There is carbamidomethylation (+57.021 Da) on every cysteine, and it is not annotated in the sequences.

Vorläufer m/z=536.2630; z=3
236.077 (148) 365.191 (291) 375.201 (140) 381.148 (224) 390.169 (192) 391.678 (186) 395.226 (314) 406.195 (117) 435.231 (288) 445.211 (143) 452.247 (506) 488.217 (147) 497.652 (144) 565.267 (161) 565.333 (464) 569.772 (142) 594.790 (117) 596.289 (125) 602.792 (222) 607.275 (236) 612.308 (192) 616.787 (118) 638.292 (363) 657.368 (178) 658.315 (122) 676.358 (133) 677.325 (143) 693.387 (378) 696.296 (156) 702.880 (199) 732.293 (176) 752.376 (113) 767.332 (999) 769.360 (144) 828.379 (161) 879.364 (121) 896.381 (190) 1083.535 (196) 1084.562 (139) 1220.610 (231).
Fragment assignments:
395.226,y(3)+
452.247,y(4)+
565.333,y(5)+
693.387,y(6)+
1083.535,y(9)+
1220.610,y(10)+
702.880,y(12)++
638.292,b(6)+
767.332,b(7)+
435.231,y(4)-NH3+
676.358,y(6)-NH3+
896.381,b(8)-H2O+
569.772,b(10)-NH3++
365.191,int(LHN)
381.148,int(HNE)
Best candidate: SDALHNEFQLGTFK 0.99
Formula: C72H107N19O23
Explained intensity: 56%
Backbone bonds with an ion: 9 of 13
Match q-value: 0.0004
Measured neutral mass: 1605.767 Da
Termini: one end was not made by the enzyme

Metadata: Sample organism: Mus musculus. Conditions of this sample: material: sperm from caudal epididymis; time: 8 weeks old; multiplexed genotypes: Tmem232 knockout and wild type. The protein sample was treated with trypsin for digestion. Source instrument: timsTOF Pro. Charge deconvolution was applied to those fragments whose charge was readable.